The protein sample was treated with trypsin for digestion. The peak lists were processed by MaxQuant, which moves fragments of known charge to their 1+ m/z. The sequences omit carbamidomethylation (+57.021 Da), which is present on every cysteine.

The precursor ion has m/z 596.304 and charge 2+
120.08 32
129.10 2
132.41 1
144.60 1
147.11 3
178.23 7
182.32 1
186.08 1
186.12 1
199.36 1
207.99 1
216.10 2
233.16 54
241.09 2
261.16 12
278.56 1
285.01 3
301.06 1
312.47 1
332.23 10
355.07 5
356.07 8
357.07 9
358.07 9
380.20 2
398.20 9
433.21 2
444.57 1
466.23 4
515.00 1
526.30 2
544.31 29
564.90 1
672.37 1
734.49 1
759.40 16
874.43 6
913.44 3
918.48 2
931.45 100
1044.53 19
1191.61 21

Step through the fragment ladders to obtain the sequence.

The precursor at m/z 596.304, charge 2+, has a neutral mass of 1190.593 Da.

Starting from water plus a proton (19.018), the y series reads from the C-terminus:
y1 147.11: +128.09 = K
y3 332.23: +185.12 = a mass that would fit G + K
y5 544.31: +212.08 = a mass that would fit D + P
y6 672.37: +128.06 = Q
y7 759.40: +87.03 = S
y8 874.43: +115.03 = D
y9 931.45: +57.02 = G
y10 1044.53: +113.08 = L/I
Spacing between the final y ion and MH+: 147.07 = F

Reading from the N-terminal end, the b series starts at a proton (1.007):
b2 261.16: +260.15 = a mass that would fit F + L/I
b4 433.21: +172.05 = a mass that would fit D + G

Combined: FLGDSQ[gap 212.08][gap 185.12]K. These steps give only the mass of each gap. Leu and Ile weigh the same, so both are written L.

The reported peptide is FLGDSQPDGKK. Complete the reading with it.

PD weighs 212.080, for the gap of 212.08.
GK weighs 185.116, for the gap of 185.12.
Peptide mass: 1190.593 Da (calculated).

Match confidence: high
Annotation: y1 147.11; y3 332.23; y5 544.31; y6 672.37; y7 759.40; y7++ 380.20; y8 874.43; y9 931.45; y9++ 466.23; y10 1044.53; b2 261.16; b4 433.21; y1-H2O 129.10; y5-H2O 526.30; y9-H2O 913.44; a2 233.16; prec 1191.61; GK internal 186.12; SQ internal 216.10; PDGK internal 398.20; F immonium 120.08